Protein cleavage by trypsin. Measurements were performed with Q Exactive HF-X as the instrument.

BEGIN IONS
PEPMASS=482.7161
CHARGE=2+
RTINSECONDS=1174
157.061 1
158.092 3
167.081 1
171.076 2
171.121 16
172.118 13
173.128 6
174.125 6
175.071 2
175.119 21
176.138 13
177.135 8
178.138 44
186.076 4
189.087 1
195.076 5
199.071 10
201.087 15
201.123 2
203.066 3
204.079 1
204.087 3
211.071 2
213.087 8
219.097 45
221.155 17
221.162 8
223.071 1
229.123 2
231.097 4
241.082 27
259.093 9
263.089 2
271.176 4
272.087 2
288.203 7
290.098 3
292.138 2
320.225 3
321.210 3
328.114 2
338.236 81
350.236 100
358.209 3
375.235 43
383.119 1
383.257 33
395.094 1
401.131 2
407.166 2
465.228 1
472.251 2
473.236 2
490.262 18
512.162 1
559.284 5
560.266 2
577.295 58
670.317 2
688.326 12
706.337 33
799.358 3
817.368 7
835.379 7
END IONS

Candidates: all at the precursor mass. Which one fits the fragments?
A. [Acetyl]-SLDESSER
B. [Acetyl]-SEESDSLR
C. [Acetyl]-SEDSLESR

(B)
For the b and y ions, the match counts are 2 for A, 8 for B and 4 for C.

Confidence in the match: 99%
Peak annotations:
- 158.092: y1-NH3
- 175.119: y1
- 231.097: a2
- 241.082: b2-H2O
- 259.093: b2
- 271.176: y2-NH3
- 272.087: internal SDS-H2O
- 288.203: y2
- 290.098: internal SDS
- 358.209: y3-NH3
- 375.235: y3
- 472.251: y4-H2O
- 473.236: y4-NH3
- 490.262: y4
- 559.284: y5-H2O
- 560.266: y5-NH3
- 577.295: y5
- 688.326: y6-H2O
- 706.337: y6
- 817.368: y7-H2O
- 835.379: y7